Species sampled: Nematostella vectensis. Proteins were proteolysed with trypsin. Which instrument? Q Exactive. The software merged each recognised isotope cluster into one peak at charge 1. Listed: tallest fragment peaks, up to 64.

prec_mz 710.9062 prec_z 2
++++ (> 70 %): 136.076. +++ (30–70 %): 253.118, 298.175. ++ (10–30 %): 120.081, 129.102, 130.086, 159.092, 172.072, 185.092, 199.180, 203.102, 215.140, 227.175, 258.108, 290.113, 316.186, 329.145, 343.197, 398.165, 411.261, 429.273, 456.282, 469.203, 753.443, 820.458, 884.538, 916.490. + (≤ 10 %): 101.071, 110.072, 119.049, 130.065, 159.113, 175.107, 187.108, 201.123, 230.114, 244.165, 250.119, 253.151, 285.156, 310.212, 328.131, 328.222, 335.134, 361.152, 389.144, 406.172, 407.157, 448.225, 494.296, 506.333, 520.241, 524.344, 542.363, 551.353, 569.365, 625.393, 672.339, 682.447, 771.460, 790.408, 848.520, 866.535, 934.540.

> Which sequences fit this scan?
- TTIILTQLIGNYA: 99%

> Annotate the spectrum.
y2 at 253.118, b2 at 203.102, b3 at 316.186, b4 at 429.273, b7 at 771.460, b8 at 884.538, y4-H2O at 406.172, y4-NH3 at 407.157, y5-NH3 at 520.241, b2-H2O at 185.092, b3-H2O at 298.175, b4-H2O at 411.261, b5-H2O at 524.344, b6-H2O at 625.393, b7-H2O at 753.443, b8-H2O at 866.535, a2 at 175.107, int(GN) at 172.072, int(II-CO) at 199.180, int(TI) at 215.140, int(II) at 227.175, int(TQ) at 230.114, int(IGN) at 285.156, int(TII-H2O) at 310.212, int(TII) at 328.222, int(GNY) at 335.134, int(LTQ) at 343.197, int(ILTQ) at 456.282, imm. Q at 101.071, imm. Y at 136.076

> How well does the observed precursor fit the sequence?
The error is +0.4 ppm, given a calculated m/z of 710.9059.

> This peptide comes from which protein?
Uncharacterized protein (NEMVEDRAFT_v1g243058, A7S5T2), residues 276 to 288; number of other genes with the same peptide: 2.

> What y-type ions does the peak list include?
y2.

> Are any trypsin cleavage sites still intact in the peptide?
No missed sites.